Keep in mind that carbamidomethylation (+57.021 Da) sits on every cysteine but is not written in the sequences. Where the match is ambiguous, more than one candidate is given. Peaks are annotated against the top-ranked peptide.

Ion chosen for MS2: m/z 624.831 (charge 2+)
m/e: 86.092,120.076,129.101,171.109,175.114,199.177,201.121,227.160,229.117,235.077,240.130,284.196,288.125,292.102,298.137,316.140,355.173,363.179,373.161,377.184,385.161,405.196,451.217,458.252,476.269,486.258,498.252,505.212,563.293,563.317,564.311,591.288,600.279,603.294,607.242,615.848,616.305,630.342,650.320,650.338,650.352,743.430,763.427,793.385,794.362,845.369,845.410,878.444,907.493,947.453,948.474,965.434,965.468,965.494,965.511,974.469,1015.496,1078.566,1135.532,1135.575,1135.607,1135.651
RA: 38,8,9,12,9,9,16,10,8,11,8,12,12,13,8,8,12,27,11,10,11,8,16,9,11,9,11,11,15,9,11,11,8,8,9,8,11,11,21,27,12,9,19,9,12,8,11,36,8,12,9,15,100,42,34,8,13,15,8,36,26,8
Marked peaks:
y1-H2O	129.101
b3	284.196
y4-H2O	458.252
y4	476.269
b5	486.258
y5	563.293
y6	650.338
y7	763.427
y8	878.444
y9-H2O	947.453
y9	965.468
y10	1078.566
y11	1135.575
Top hit: IGISDISSLSEK (0.99)
Formula: C53H93N13O21; Monoisotopic mass: 1247.6609 Da; Bond coverage: 8 of 11; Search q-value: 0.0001; Protein match: Telomere-associated protein RIF1 (RIF1, Q5UIP0); Measured neutral mass: 1247.647 Da

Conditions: Organism(s): Homo sapiens. The sample: strain: induced pluripotent stem cell line 606A1, passage 46; material: cell lysate. Peptides were generated by digestion with trypsin. Source instrument: TripleTOF 5600.